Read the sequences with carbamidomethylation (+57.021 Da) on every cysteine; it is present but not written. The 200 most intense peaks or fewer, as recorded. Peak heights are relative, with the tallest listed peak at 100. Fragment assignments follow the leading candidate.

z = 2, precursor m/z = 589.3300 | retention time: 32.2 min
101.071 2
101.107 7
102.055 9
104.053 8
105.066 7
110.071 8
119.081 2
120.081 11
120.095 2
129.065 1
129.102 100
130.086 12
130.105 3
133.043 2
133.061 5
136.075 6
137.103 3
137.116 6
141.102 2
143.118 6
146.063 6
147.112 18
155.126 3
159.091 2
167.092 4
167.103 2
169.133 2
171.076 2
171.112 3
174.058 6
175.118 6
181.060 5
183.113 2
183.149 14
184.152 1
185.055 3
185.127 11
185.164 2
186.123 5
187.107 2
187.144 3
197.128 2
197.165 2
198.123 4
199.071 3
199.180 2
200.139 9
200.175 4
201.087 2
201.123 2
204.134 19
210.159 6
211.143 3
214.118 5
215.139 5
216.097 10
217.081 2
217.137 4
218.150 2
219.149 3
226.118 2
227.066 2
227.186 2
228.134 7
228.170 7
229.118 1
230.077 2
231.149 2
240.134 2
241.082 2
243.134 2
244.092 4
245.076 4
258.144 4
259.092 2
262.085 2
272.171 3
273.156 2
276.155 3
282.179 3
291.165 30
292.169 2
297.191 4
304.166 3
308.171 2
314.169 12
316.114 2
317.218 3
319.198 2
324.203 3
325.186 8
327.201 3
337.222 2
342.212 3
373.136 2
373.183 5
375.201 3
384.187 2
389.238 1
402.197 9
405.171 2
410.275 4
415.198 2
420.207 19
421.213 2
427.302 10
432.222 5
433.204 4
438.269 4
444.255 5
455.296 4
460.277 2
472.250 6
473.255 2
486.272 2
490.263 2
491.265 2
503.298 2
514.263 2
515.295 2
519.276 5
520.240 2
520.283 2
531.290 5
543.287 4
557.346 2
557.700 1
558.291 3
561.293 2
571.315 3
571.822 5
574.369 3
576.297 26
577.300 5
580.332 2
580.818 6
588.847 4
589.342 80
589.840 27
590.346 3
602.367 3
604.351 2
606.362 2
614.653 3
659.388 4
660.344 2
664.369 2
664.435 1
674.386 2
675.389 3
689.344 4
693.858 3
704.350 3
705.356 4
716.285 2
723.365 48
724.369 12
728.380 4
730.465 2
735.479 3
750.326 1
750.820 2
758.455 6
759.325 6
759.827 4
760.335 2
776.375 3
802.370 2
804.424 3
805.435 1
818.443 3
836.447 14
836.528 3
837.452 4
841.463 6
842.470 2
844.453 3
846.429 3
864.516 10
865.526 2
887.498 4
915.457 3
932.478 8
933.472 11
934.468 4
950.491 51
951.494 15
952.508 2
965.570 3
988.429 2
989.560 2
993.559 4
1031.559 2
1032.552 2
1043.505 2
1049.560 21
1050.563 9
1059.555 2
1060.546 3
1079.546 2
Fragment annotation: 147.112: y1+, 204.134: y2+, 291.165: y3+, 420.207: y4+, 519.276: y5+, 576.297: y6+, 723.365: y7+, 836.447: y8+, 950.491: y9+, 1049.560: y10+, 228.170: b2+, 342.212: b3+, 455.296: b4+, 602.367: b5+, 659.388: b6+, 758.455: b7+, 887.498: b8+, 444.255: b8++, 129.102: y1-H2O+, 130.086: y1-NH3+, 186.123: y2-H2O+, 187.107: y2-NH3+, 273.156: y3-H2O+, 402.197: y4-H2O+, 558.291: y6-H2O+, 705.356: y7-H2O+, 818.443: y8-H2O+, 932.478: y9-H2O+, 933.472: y9-NH3+, 210.159: b2-H2O+, 211.143: b2-NH3+, 324.203: b3-H2O+, 325.186: b3-NH3+, 438.269: b4-NH3+, 101.107: a1+, 200.175: a2+, 427.302: a4+, 574.369: a5+, 580.818: precursor-NH3++, 199.071: int(ES-H2O), 200.139: int(NI-CO), 201.123: int(VE-CO), 214.118: int(VN), 217.081: int(ES), 228.134: int(NI), 229.118: int(VE), 304.166: int(FGV), 327.201: int(VNI), 375.201: int(NIF), 432.222: int(NIFG), 433.204: int(FGVE), 102.055: imm E, 120.081: imm F, 130.105: y1-H2O+ iso1, 292.169: y3+ iso1, 421.213: y4+ iso1, 520.283: y5+ iso1, 577.300: y6+ iso1, 724.369: y7+ iso1, 837.452: y8+ iso1, 934.468: y9-NH3+ iso1, 951.494: y9+ iso1, 1050.563: y10+ iso1
Proposed peptides:
* KVNIFGVESGK - 0.99
Modifications: none
Calculated monoisotopic mass: 1176.6503 Da
Precursor mass error: -4.1 ppm
Cleavages seen: 10 of 10
Species: Homo sapiens
Likely also present: RESVASGDDRAEEDMDEAIEK/4 at m/z 588.76, with 276.155: y2+, 373.183: b3+, 389.238: y3+, 460.277: y4+, 472.250: b4+, 543.287: b5+, 802.370: b8+

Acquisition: Organism: Homo sapiens. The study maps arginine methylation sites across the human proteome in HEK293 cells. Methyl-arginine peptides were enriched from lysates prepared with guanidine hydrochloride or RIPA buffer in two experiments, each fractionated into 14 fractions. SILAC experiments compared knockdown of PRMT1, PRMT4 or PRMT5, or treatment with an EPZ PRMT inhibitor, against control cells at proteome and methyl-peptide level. Sample conditions: strain: HEK293; material: cells; extract: total proteome; method: SILAC labelling; fraction: 05. Fragmentation technique: HCD.